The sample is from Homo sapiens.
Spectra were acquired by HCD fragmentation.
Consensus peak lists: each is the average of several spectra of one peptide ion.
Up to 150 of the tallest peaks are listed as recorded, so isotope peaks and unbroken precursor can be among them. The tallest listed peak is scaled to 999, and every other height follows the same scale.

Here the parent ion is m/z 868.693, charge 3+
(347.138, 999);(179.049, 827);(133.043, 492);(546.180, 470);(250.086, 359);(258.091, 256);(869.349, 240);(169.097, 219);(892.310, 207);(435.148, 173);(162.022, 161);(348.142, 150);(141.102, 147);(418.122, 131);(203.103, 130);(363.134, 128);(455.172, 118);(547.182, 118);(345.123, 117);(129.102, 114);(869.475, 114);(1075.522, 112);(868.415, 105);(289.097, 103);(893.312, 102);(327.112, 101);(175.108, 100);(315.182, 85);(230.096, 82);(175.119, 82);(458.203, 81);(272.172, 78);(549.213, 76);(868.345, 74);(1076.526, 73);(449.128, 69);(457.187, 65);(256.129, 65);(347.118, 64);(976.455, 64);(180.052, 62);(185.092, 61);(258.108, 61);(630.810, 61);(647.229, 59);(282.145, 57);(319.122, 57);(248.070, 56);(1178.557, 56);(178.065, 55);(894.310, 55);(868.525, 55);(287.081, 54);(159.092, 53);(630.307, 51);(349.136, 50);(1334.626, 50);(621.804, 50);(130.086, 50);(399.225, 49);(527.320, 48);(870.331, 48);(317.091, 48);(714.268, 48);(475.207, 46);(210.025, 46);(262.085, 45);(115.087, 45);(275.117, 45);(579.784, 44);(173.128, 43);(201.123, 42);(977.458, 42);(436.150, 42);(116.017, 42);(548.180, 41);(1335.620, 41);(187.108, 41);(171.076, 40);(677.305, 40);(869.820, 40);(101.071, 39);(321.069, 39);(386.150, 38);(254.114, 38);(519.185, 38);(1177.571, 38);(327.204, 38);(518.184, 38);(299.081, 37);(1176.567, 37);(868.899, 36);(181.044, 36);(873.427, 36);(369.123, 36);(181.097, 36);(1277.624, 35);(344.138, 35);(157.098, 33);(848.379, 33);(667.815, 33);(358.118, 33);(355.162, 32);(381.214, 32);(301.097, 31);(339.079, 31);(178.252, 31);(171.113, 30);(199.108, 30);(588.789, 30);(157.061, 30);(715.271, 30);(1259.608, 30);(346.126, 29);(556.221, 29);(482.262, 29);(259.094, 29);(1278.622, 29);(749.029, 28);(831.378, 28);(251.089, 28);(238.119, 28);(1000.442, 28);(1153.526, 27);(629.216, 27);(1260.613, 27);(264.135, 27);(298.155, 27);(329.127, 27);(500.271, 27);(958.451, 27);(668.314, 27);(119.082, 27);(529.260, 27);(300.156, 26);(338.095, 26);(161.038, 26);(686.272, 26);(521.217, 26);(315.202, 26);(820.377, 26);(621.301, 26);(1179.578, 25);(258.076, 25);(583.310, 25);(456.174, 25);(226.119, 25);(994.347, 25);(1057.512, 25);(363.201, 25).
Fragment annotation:
y1 179.049
y2 250.086
y3 347.138
y7 892.310
b2 203.103
b3 363.134
b4 549.213
b5 677.305
b8 976.455
b9 1075.522
b10 1176.567
b10++ 588.789
b11 1277.624
y1-H2O 161.038
y3-H2O 329.127
y4-H2O 457.187
b2-H2O 185.092
b3-H2O 345.123
b8-H2O 958.451
b9-H2O 1057.512
b9-H2O++ 529.260
b10-H2O++ 579.784
b11-H2O 1259.608
b11-H2O++ 630.307
b15-NH3++ 848.379
a2 175.108
a4 521.217
int PA-CO 141.102
int PA 169.097
int PT-CO 171.113
int TV-CO 173.128
int PT-H2O 181.097
int PT 199.108
int TV 201.123
int QP 226.119
int PC[Carbamidomethyl]-CO 230.096
int C[Carbamidomethyl]S 248.070
int PC[Carbamidomethyl] 258.091
int TC[Carbamidomethyl] 262.085
int PTT-H2O 282.145
int C[Carbamidomethyl]Q 289.097
int PTT 300.156
int WK 315.182
int C[Carbamidomethyl]W-CO 319.122
int C[Carbamidomethyl]C[Carbamidomethyl] 321.069
int KPT 327.204
int C[Carbamidomethyl]W 347.118
int C[Carbamidomethyl]QP 386.150
int PTTV 399.225
int PC[Carbamidomethyl]C[Carbamidomethyl] 418.122
int TC[Carbamidomethyl]SS 436.150
int C[Carbamidomethyl]C[Carbamidomethyl]Q 449.128
int C[Carbamidomethyl]WK 475.207
int PTTVT 500.271
int PC[Carbamidomethyl]C[Carbamidomethyl]Q 546.180
int PC[Carbamidomethyl]C[Carbamidomethyl]QPA 714.268
immonium Q 101.071
immonium C(cam) 133.043
immonium W 159.092
y1 iso1 180.052
y2 iso1 251.089
int PC[Carbamidomethyl] iso1 259.094
b3-H2O iso1 346.126
y3 iso1 348.142
int PC[Carbamidomethyl]C[Carbamidomethyl]Q iso1 547.182
int PC[Carbamidomethyl]C[Carbamidomethyl]Q iso2 548.180
b11-H2O++ iso1 630.810
int PC[Carbamidomethyl]C[Carbamidomethyl]QPA iso1 715.271
y7 iso1 893.312
y7 iso2 894.310
b8 iso1 977.458
b9 iso1 1076.526
b10 iso1 1177.571
b11-H2O iso1 1260.613
b11 iso1 1278.622
Candidate: TTC[Carbamidomethyl]WKPTTVTTC[Carbamidomethyl]SSTPC[Carbamidomethyl]C[Carbamidomethyl]QPAC[Carbamidomethyl], probability 0.99
Calculated mass: 2603.0583 Da
Cleavages seen: 12 of 21